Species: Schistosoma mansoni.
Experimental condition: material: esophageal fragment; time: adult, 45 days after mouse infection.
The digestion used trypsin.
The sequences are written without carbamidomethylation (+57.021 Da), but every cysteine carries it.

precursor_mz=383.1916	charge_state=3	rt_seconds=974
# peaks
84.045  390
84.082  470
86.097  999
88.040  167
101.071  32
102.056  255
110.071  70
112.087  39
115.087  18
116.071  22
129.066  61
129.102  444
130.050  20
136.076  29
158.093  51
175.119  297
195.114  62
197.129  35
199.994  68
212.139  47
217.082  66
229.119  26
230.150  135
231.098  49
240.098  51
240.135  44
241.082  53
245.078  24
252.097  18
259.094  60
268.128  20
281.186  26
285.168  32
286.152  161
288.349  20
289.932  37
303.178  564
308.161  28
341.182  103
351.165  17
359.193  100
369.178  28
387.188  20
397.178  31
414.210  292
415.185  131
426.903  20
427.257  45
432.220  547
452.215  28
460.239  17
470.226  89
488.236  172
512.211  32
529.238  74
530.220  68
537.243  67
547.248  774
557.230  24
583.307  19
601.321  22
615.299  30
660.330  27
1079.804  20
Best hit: TKEELDEQR
Certainty: high
Modified residues: none
Calculated mass: 1146.5517 Da
Precursor mass error: +1.1 ppm
Share of listed intensity explained: 81%
Protein match: Phosphatidylinositol transfer protein (A0A3Q0KMP2)
Location: 261-269
Organism: Schistosoma mansoni
Labelled peaks: 84.045 -> imm E-H2O; 84.082 -> imm K-NH3; 86.097 -> imm L/I; 88.040 -> imm D; 101.071 -> imm Q; 102.056 -> imm E; 112.087 -> imm R-NH3; 158.093 -> y1-NH3; 175.119 -> y1; 212.139 -> b2-H2O; 217.082 -> internal DE-CO; 229.119 -> internal LD; 230.150 -> b2; 231.098 -> internal EE-CO; 241.082 -> internal EE-H2O; 245.078 -> internal DE; 259.094 -> internal EE; 285.168 -> y2-H2O; 286.152 -> y2-NH3; 303.178 -> y2; 341.182 -> b3-H2O; 359.193 -> b3; 369.178 -> internal KEE-H2O; 387.188 -> internal KEE; 414.210 -> y3-H2O; 432.220 -> y3; 460.239 -> a4; 470.226 -> b4-H2O; 488.236 -> b4; 529.238 -> y4-H2O; 530.220 -> y4-NH3; 547.248 -> y4; 583.307 -> b5-H2O; 601.321 -> b5; 660.330 -> y5